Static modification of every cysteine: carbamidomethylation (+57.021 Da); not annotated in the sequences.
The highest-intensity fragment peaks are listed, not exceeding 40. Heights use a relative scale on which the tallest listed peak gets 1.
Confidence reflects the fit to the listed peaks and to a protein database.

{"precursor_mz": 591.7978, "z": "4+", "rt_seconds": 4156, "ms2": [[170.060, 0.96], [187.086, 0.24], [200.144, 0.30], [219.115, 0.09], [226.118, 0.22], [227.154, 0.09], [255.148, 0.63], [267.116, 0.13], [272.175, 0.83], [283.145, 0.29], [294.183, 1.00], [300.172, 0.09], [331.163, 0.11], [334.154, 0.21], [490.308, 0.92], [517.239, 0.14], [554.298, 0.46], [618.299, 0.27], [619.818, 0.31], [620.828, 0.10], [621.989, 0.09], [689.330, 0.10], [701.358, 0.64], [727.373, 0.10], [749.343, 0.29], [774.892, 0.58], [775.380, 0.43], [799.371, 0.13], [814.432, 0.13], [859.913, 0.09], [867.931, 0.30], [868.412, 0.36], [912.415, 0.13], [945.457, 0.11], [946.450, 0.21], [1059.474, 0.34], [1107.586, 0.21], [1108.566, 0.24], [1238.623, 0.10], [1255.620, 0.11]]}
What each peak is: y(2) +FK = 294.183; y(4) +PV = 490.308; y(10) = 1107.586; y(10)++ = 554.298; y(11) +M = 1238.623; y(11)++ = 619.818; y(12)++ +Y = 701.358; y(13)++ +F = 774.892; y(14)++ +W = 867.931; b(2) +WL = 300.172; b(6)-NH3 = 799.371; b(7)-H2O = 945.457; b(7)-NH3 = 946.450; a(2) = 272.175; int AF = 219.115; int SDK = 331.163; int WF = 334.154
Candidate: WLSDKWFYMGAAFRDPVFK
Confidence: fairly high, 90%
Precursor mass error: +2.5 ppm; Share of listed intensity explained: 52%; Backbone bonds with an ion: 8 of 18; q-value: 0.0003; Residues the ladder does not order: W1-L2, S3-K5, G10-D15, P16-V17, F18-K19

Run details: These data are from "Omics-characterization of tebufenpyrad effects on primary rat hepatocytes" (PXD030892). The specimen is from Rattus norvegicus. The sample: treatment: vehicle (DMSO); dose: 0 µM (1% DMSO); time: 24 h. The proteins were cleaved with trypsin. Instrument for these spectra: Q Exactive.